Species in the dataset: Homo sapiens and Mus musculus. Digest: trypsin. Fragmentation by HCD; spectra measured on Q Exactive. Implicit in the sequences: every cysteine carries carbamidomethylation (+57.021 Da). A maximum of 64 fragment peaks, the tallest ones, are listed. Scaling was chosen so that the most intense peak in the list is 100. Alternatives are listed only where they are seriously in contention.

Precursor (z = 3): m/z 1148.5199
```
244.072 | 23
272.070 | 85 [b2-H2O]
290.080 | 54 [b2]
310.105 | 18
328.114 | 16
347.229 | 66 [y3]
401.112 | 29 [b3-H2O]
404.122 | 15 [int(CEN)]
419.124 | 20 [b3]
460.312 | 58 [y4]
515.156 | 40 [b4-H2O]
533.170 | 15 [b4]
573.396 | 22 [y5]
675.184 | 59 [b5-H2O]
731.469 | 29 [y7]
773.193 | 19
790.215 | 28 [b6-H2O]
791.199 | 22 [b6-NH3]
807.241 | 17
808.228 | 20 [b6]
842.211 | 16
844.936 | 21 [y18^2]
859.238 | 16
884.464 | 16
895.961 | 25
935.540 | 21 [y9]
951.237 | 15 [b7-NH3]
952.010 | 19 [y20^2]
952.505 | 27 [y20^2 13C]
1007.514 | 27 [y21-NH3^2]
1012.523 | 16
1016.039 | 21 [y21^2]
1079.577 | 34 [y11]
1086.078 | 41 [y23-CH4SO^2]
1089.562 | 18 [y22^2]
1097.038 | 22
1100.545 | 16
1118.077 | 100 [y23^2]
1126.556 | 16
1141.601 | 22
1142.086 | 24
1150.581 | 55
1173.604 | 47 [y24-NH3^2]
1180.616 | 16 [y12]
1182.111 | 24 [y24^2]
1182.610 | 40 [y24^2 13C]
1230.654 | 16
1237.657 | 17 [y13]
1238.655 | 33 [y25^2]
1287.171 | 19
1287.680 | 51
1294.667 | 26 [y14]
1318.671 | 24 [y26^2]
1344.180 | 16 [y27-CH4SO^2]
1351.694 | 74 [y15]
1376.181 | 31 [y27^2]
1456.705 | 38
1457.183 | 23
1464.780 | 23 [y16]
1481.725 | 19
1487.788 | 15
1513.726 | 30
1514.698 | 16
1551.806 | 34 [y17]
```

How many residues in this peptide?
Residues: 32.

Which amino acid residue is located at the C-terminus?
Lysine, written K.

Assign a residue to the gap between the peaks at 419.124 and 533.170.
A gap of 114.046 fits asparagine (N), residue mass 114.043.

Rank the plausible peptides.
1. ECENCDCLQGFQLTHSLGGGTGSGM[+15.9949]GTLLISK: high, 99%

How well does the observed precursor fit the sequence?
Against the calculated m/z of 1148.5160, the error is +3.4 ppm.

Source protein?
Tubulin beta-3 chain (TUBB3, Q13509, Homo sapiens), residues 123 to 154; the same sequence is also encoded elsewhere (other genes: 1).